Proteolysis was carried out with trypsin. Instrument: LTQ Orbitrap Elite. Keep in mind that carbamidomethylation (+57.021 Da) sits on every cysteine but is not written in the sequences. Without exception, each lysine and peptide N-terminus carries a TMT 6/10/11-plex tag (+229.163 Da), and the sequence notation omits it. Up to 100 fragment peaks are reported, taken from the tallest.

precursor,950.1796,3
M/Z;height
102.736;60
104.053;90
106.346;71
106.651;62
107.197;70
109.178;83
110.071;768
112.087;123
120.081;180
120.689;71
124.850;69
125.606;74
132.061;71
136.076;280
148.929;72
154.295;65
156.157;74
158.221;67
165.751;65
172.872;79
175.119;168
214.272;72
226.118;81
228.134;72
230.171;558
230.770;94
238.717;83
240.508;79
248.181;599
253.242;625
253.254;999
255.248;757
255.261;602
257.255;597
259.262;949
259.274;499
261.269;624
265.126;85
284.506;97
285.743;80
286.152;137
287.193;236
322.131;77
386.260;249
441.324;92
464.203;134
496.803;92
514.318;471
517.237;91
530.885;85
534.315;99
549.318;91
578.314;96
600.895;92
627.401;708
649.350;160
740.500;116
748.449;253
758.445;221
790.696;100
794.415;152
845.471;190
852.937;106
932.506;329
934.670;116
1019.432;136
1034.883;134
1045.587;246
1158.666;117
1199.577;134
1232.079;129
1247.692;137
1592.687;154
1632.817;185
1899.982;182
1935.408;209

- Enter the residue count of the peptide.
  Residues: 23.

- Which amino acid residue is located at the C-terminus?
  Arginine (R)

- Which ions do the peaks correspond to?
  104.053 imm M, 112.087 imm R-NH3, 175.119 y1, 230.171 cleaved tag, 287.193 b1, 386.260 b2, 514.318 b3, 627.401 b4, 748.449 y4, 758.445 b5, 845.471 b6, 932.506 b7, 1045.587 b8, 1158.666 b9, 1899.982 y16-NH3

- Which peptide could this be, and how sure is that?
  GVQIMSSLLNSGADVNAVDSEKR
Confidence: almost certain, 99%

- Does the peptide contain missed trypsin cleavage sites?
  1 missed, following K22.

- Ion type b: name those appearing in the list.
  b1, b2, b3, b4, b5, b6, b7, b8 and b9.